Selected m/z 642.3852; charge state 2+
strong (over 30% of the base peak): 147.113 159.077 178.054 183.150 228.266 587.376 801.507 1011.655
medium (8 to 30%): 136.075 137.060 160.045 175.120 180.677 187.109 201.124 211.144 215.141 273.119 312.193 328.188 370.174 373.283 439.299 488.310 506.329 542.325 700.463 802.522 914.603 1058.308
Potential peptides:
#1 TGNPLTIVDLLK (very high)
PTMs: none
Elemental formula: C58H102N14O18
Error: +4.8 ppm
Share of listed intensity explained: 69%
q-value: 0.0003
Stretches of unproven order: T1-G2
Assignments:
147.113  y1
159.077  b2
183.150  PL-CO internal
211.144  PL internal
215.141  LT internal
273.119  b3
312.193  PLT internal
328.188  IVD internal
370.174  b4
373.283  y3
488.310  y4
506.329  y9^2
587.376  y5
700.463  y6
801.507  y7
914.603  y8
1011.655  y9

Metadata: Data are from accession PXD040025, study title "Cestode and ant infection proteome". Sample source (organism): Temnothorax nylanderi. The study asks how the cestode Anomotaenia brevis changes its ant intermediate host Temnothorax nylanderi, which lives longer and changes behaviour and colour when infected. Haemolymph proteomes of infected ants and uninfected ants were compared to find parasite-secreted proteins and shifts in host proteins. Protease used: trypsin. Fragmentation: HCD; instrument: Q Exactive HF.